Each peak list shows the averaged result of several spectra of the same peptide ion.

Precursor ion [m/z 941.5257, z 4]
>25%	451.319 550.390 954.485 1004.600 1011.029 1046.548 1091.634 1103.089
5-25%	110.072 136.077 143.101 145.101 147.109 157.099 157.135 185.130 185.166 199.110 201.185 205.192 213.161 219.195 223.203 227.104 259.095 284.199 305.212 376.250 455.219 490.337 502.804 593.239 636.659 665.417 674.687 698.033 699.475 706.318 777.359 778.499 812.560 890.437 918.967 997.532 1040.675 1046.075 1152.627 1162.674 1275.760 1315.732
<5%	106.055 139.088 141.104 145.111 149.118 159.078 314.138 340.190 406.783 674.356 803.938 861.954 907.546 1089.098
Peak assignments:
* 1046.548 = b17++
* 954.485 = b15++
* 1004.600 = y6
* 1011.029 = b16++
* 451.319 = y1
* 1103.089 = b18++
* 550.390 = y2
* 1091.634 = y7
* 376.250 = b1
* 1315.732 = b9
* 227.104 = internal PE
* 665.417 = y3
* 185.130 = internal AI
* 1162.674 = y8
* 918.967 = b14++
* 1152.627 = b19++
* 502.804 = y6++
* 778.499 = y4
* 213.161 = internal IV
* 157.135 = internal AI-CO
* 455.219 = internal PELD
* 305.212 = cleaved tag
* 199.110 = internal PE-CO
* 812.560 = b5
* 185.166 = internal IV-CO
* 699.475 = b4
* 110.072 = imm. H
* 284.199 = internal AIV
* 593.239 = internal PGHDDA
* 1040.675 = b7
* 1275.760 = y9
* 907.546 = y5
* 314.138 = internal SPE
* 803.938 = b12++
* 340.190 = internal PEL
* 159.078 = internal AS
Best hit: [iTRAQ8plex]-ALPILLDC[Carbamidomethyl]DPGHDDAIAIVLALASPELDVK[iTRAQ8plex]
Est. probability: 99%
Other possibilities: none in contention
Chemical formula: C155[13C]14H280N40[15N]2O51S
Matched intensity: 78%
Bonds covered: 21 of 29
Order not shown by the fragments: L2-I4, L6-D7, C8-D9, P10-H12, L20-A21

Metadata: The specimen is from Escherichia coli. Fragmented by HCD.